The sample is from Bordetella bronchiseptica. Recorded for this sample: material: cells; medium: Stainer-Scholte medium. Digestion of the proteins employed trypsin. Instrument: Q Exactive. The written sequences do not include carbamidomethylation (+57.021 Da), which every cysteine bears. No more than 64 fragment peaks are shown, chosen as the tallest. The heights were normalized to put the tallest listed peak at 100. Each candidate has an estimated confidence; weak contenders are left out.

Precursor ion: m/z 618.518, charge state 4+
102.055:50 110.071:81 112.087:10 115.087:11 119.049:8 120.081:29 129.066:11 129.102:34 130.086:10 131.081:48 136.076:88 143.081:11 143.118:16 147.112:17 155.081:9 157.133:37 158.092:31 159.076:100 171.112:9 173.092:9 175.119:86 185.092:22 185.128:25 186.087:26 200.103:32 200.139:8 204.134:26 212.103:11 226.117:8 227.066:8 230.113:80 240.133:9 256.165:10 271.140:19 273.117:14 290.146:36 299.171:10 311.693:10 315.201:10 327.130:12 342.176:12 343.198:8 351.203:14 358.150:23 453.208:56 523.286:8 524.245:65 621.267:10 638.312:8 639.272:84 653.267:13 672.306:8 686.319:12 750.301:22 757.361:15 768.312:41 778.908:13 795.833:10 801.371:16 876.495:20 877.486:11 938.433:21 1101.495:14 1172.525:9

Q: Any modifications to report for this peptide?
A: Yes, the following: oxidation on M10.

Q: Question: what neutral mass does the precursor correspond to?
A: 2470.043 Da = 4 × (m/z − 1.00728).

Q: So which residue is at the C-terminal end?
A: Arginine, symbol R.

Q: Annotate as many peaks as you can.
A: {"175.119": "y1", "290.146": "y2", "453.208": "y3", "524.245": "y4", "639.272": "y5", "768.312": "y6", "358.150": "b3", "672.306": "b6", "653.267": "b11++", "795.833": "b14++", "158.092": "y1-NH3", "273.117": "y2-NH3", "621.267": "y5-H2O", "750.301": "y6-H2O", "143.118": "internal-GL-CO", "157.133": "internal-AL-CO", "171.112": "internal-GL", "185.128": "internal-AL", "102.055": "imm(E)", "110.071": "imm(H)", "112.087": "imm(R-NH3)", "136.076": "imm(Y)"}

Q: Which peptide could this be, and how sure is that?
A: YGHNTVYDHM[+15.9949]ALDGLEDAYDR
P(correct): 0.99
Likely co-fragmented peptide: SAAIAAGAAAYHYDATFGK [z=3] - y1 147.112, b2 159.076, y2 204.134, b3 230.113, b4 343.198, y3 351.203, y5 523.286, y6 638.312, y7 801.371, y8 938.433, y9 1101.495